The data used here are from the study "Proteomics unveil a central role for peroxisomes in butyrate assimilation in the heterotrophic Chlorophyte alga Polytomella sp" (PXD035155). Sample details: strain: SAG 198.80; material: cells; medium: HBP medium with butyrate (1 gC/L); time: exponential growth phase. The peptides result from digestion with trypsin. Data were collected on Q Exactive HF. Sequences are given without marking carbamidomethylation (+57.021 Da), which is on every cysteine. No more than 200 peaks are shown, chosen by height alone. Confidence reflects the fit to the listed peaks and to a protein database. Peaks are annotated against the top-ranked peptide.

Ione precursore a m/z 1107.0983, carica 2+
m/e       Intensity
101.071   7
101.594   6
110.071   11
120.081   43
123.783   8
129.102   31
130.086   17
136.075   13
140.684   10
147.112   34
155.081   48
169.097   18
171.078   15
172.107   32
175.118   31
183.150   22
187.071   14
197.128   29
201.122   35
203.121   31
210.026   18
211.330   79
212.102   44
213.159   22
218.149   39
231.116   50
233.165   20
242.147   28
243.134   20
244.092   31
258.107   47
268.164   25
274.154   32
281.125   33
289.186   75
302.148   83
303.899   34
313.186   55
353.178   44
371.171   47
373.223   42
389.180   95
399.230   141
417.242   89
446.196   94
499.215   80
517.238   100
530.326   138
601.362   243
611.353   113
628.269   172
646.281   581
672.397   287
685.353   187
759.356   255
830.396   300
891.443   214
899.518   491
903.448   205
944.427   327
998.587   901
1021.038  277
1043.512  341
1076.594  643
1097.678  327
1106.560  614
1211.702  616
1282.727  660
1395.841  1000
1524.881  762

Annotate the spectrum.
147.112 y1 +K | 218.149 y2 +A | 289.186 y3 +A | 417.242 y4 +Q | 530.326 y5 +L | 601.362 y6 +A | 672.397 y7 +A | 899.518 y9 +NL | 998.587 y10 +V | 1097.678 y11 +V | 1211.702 y12 +N | 1282.727 y13 +A | 1395.841 y14 +L | 1524.881 y15 +E | 1021.038 y21++ | 129.102 y1-H2O | 130.086 y1-NH3 | 201.122 y2-NH3 | 399.230 y4-H2O | 155.081 b2-H2O | 242.147 a3 | 243.134 int. EL | 258.107 int. GAE | 302.148 int. PGF | 313.186 int. NVV | 389.180 int. PGFS | 517.238 int. PGFSGA | 101.071 imm. Q | 120.081 imm. F

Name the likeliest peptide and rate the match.
ATPGFSGAELANVVNLAALQAAK
Match confidence: almost certain
Other candidates: none

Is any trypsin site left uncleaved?
There are none.

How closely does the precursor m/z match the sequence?
From the calculated m/z, 1107.0999, an error of -1.4 ppm follows.

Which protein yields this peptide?
AAA+ ATPase domain-containing protein (PPAR00522_LOCUS11629, A0A7S0V2B2, Polytomella parva), residues 462 to 484.

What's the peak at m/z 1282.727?
You are looking at y13 at m/z 1282.727, which corresponds to the last 13 residues (ANVVNLAALQAAK), charge 1+.